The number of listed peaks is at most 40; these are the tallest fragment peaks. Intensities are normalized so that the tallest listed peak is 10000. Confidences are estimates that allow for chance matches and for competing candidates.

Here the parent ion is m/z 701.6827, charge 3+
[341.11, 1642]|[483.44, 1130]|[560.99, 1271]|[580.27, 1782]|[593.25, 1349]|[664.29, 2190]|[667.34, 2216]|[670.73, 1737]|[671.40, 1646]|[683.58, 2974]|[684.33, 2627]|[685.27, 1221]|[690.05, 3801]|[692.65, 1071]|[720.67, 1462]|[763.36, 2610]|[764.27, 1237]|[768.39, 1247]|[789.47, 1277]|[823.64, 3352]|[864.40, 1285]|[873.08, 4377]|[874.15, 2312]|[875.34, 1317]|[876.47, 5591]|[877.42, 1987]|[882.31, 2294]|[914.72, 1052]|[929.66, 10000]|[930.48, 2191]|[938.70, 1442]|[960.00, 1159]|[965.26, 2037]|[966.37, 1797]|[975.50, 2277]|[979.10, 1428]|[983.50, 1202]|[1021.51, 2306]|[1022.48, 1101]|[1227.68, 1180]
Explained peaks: b3 341.11, b10²⁺ 560.99, y4 580.27, y5 667.34, y6 768.39, y7-H2O 864.40, y15-H2O²⁺ 873.08, y7 882.31, y16-H2O²⁺ 929.66, y16²⁺ 938.70, b17²⁺ or y8-H2O 965.26, y8 983.50, b9 1021.51, b9 isotope 1022.48
Best match: VQLVGDDFFVTNTSYLER
ID confidence: 99%
PTMs: none
Monoisotopic mass: 2102.0320 Da
Matched intensity: 40%
Bond coverage: 8 of 17
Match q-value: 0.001

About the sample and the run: enzyme=trypsin. Peptides were fragmented with CID and the spectra were recorded on LTQ Orbitrap Velos. Fragment m/z values are accurate only to about 0.5.